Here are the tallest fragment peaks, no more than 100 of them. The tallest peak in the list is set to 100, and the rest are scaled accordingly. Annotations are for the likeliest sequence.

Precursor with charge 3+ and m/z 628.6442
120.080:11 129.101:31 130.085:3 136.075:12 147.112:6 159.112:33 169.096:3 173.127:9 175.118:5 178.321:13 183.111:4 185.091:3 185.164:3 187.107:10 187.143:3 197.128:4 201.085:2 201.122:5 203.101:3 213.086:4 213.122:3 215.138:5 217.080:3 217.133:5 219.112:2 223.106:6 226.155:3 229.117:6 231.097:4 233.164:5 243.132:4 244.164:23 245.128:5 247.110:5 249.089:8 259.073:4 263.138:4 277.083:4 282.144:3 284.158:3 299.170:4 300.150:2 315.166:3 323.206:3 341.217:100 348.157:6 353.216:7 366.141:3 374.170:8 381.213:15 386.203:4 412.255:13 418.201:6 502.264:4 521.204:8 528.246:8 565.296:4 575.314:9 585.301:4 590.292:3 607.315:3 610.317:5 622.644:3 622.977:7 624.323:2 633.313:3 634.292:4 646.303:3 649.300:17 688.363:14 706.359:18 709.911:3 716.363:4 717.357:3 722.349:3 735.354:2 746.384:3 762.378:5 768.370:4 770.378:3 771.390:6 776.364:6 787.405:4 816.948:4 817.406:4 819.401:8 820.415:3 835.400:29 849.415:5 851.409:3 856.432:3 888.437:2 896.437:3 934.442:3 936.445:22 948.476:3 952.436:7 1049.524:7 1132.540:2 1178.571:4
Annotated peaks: y1 +K at 147.112; y2 +P at 244.164; y3 +P at 341.217; y5 +YA at 575.314; y6 +M at 706.359; y8 +TE at 936.445; y14 2+ at 849.415; b2 +SV at 187.107; b4 +KP at 412.255; b6 +FE at 688.363; b7 +M(+15.99) at 835.400; b7 2+ at 418.201; b8 +L at 948.476; b9 +T at 1049.524; b10 +E at 1178.571; y1-H2O at 129.101; y1-NH3 at 130.085; y2-H2O at 226.155; y3-H2O at 323.206; y13-H2O 2+ at 776.364; b2-H2O at 169.096; b11-H2O 2+ at 646.303; a2 at 159.112; p-CH4SO 3+ at 607.315; p-H2O 3+ at 622.644; p-NH3 3+ at 622.977; internal-LT-CO at 187.143; internal-LT-H2O at 197.128; internal-TE-CO at 203.101; internal-TE-H2O at 213.086; internal-LT at 215.138; internal-PF-CO at 217.133; internal-TE at 231.097; internal-PF at 245.128; internal-EM(+15.99)-CO at 249.089; internal-EM(+15.99)-H2O at 259.073; internal-EM(+15.99) at 277.083; internal-PFE at 374.170; internal-KPFE at 502.264; internal-PFEM(+15.99) at 521.204; F immonium at 120.080; Y immonium at 136.075
What it could be:
* SVKPFEM(+15.99)LTEMYAPPK, near certain, 99%
Modified residues: oxidation on M7; Chemical formula: C86H134N18O25S2; Mass error: -5.4 ppm; Intensity explained: 64%; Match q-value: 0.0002; Precursor neutral mass: 1882.911 Da

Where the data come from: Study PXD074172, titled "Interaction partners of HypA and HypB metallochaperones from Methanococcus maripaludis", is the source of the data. This one is from Methanococcus maripaludis. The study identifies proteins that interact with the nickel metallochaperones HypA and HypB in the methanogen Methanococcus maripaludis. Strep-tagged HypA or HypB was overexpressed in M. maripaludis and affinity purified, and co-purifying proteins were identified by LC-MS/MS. Conditions of this sample: material: Strep-Tactin affinity-purified protein complexes. The digest was prepared with trypsin. Acquisition instrument: Orbitrap Fusion Lumos.